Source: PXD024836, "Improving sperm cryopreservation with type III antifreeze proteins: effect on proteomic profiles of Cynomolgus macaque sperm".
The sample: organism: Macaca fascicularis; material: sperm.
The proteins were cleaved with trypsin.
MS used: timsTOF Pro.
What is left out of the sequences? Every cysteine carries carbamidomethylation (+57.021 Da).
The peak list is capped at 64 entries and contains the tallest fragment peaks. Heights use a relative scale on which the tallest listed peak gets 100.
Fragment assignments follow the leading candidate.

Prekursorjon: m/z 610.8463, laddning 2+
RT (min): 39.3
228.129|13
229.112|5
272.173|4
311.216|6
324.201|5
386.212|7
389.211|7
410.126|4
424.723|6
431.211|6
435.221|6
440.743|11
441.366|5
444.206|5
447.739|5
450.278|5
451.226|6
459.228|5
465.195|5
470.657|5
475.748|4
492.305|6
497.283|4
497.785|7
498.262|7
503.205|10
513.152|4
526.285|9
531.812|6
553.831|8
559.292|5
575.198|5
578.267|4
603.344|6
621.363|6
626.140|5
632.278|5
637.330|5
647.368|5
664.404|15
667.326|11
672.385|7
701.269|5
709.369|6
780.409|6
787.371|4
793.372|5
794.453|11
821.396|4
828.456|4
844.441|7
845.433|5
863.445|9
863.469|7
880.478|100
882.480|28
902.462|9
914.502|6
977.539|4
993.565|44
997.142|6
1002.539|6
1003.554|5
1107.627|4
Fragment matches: [(228.129, "b2+"), (324.201, "y5-NH3++"), (431.211, "int. LSET"), (440.743, "y7++"), (450.278, "y3+"), (497.283, "y8++"), (553.831, "y9++"), (647.368, "y5-NH3+"), (664.404, "y5+"), (863.469, "y7-NH3+"), (880.478, "y7+"), (993.565, "y8+")]
Match: NLLSETIFKR (98%)
Precursor error: -11.8 ppm
Cleavages seen: 5 of 9
Neutral mass: 1219.678 Da